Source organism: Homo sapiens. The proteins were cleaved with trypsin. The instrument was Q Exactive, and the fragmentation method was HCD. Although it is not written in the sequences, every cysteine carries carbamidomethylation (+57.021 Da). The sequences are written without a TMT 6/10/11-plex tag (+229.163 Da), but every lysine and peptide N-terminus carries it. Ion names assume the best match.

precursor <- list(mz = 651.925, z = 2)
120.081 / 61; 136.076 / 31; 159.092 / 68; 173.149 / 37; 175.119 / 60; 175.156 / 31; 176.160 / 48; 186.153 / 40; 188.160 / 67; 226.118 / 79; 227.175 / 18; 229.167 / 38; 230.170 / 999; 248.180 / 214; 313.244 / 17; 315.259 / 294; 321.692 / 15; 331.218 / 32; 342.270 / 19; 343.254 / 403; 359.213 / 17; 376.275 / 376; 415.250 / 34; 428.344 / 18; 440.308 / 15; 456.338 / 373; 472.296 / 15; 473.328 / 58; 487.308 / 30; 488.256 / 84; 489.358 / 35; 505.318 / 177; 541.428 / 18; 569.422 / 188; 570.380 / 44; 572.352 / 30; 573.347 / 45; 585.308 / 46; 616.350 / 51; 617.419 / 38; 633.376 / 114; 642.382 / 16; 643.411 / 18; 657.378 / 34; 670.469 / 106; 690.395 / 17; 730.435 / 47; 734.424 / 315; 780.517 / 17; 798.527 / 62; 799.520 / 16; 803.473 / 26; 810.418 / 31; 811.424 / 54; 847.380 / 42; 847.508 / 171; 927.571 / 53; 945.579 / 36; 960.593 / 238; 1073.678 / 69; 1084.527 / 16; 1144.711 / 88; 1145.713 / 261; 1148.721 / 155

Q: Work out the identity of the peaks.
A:
y_1	376.275
y_2	505.318
y_3	633.376
y_4	734.424
y_5	847.508
y_6	960.593
b_1	343.254
b_2	456.338
b_3	569.422
b_4	670.469
b_5	798.527
b_6	927.571
y_2-H2O	487.308
y_3-NH3	616.350
y_5-H2O(2+)	415.250
b_5-H2O	780.517
a_1	315.259
a_2	428.344
a_3	541.428
prec-NH3(2+)	643.411
int. LI	227.175
tag ion	230.170

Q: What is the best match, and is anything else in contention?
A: ILITQEK
Estimated confidence: 0.99
Next best: none found

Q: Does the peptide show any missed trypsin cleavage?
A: No.

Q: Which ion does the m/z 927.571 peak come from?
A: The m/z 927.571 peak is b_6, meaning the first 6 residues (ILITQE), charge 1+.

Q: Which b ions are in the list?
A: b1, b2, b3, b4, b5 and b6.

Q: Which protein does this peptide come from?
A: WD repeat-containing protein 11 (WDR11, Q9BZH6), residues 230 to 236.